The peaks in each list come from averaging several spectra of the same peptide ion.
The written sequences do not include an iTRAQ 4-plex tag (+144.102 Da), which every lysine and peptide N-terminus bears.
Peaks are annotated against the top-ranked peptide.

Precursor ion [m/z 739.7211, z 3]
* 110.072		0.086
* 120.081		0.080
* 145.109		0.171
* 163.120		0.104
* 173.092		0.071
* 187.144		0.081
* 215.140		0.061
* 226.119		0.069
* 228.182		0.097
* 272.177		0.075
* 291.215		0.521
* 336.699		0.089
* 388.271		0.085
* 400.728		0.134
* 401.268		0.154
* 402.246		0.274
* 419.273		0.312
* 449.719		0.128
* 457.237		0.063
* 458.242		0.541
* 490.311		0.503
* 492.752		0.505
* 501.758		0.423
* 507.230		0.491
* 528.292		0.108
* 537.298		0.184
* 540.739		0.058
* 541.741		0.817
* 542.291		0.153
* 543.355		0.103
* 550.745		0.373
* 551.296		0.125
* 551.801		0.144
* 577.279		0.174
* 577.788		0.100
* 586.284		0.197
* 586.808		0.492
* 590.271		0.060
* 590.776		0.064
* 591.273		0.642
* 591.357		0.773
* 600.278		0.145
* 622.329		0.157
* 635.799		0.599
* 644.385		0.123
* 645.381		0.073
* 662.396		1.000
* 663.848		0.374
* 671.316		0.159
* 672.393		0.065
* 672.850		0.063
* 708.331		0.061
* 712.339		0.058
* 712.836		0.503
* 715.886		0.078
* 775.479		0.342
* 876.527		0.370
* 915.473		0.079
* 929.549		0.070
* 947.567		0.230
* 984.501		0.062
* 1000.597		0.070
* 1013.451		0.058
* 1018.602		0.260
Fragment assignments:
y1 +K	291.215
y2 +Q	419.273
y3 +A	490.311
y4 +T	591.357
y5 +A	662.396
y6 +L	775.479
y7 +T	876.527
y8 +A	947.567
y9 +A	1018.602
b5²⁺	449.719
b6 +D	1013.451
b6²⁺	507.230
b7²⁺ +S	550.745
b8²⁺ +V	600.278
b9²⁺ +A	635.799
b10²⁺ +A	671.316
y2-H2O	401.268
y2-NH3	402.246
y5-H2O	644.385
y8-H2O	929.549
y9-H2O	1000.597
y13-NH3²⁺	715.886
b3-H3PO4	543.355
b3-H3PO4²⁺	272.177
b4-H3PO4	672.393
b4-H3PO4²⁺	336.699
b5-H3PO4²⁺	400.728
b6-H3PO4	915.473
b6-H3PO4²⁺	458.242
b7-H3PO4²⁺	501.758
b7-H2O²⁺	541.741
b8-H3PO4²⁺	551.296
b8-H2O²⁺	591.273
b9-H3PO4²⁺	586.808
b10-H3PO4²⁺	622.329
b11-H3PO4²⁺	672.850
b11-H2O²⁺	712.836
int. AT	173.092
int. TL-CO	187.144
int. TL	215.140
tag ion	145.109
b8-H3PO4²⁺ 13C	551.801
y5-H2O 13C	645.381
Proposed peptide: KGS[+79.9663]EQDSVAATLATAQK (confidence 0.99)
Modified residues: phosphorylation on S3 | Formula: C82[13C]9H158N24[15N]3O34P | Monoisotopic mass: 2216.1415 Da | Explained intensity: 81% | Bond coverage: 12 of 16 | Order taken from the database: K1-Q5

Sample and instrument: Species: Mus musculus. Fragmentation = HCD.